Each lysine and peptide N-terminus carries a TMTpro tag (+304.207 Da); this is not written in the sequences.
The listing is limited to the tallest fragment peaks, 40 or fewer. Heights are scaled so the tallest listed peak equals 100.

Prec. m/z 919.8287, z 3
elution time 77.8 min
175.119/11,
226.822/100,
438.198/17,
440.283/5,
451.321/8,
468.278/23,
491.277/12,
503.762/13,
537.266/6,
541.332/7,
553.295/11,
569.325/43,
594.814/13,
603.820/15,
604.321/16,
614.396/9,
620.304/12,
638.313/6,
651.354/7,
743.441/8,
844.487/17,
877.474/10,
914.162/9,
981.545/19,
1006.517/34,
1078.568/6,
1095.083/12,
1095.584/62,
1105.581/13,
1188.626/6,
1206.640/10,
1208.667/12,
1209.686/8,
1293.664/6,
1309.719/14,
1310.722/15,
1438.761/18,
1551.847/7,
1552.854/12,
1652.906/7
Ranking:
1. YTPPGGEVTIETINHTENVIIR	99%
Modifications: only the fixed ones; Elemental formula: C116[13C]7H198N30[15N]2O39; Precursor error: -1.0 ppm; Backbone bonds with an ion: 15 of 21; Species: Bdellovibrio bacteriovorus; Neutral mass: 2756.464 Da; Residues whose order the peaks leave open: P3-G6, N18-I21
Marked peaks: 175.119 -> y1 | 438.198 -> internal PPGGE | 440.283 -> a1 | 468.278 -> b1 | 491.277 -> y8++ | 537.266 -> internal PPGGEV | 541.332 -> a2 | 569.325 -> b2 | 614.396 -> y5 | 743.441 -> y6 | 844.487 -> y7 | 877.474 -> b6 | 914.162 -> parent-NH3+++ | 981.545 -> y8 | 1006.517 -> b7 | 1078.568 -> y9-NH3 | 1095.083 -> y20++ | 1095.584 -> y9 | 1105.581 -> b8 | 1188.626 -> b9-H2O | 1206.640 -> b9 | 1208.667 -> y10 | 1309.719 -> y11 | 1310.722 -> y11 iso1 | 1438.761 -> y12 | 1551.847 -> y13 | 1552.854 -> y13 iso1 | 1652.906 -> y14

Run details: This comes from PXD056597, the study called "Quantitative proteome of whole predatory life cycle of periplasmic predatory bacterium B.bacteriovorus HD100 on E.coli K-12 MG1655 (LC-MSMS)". Biological source: Bdellovibrio bacteriovorus HD100. Sample conditions: strain: HD100 and K-12 MG1655; material: cell pellet; genotype: wild type; medium: Ca/HEPES buffer. The sample was digested using trypsin. Spectra from Orbitrap Fusion Lumos.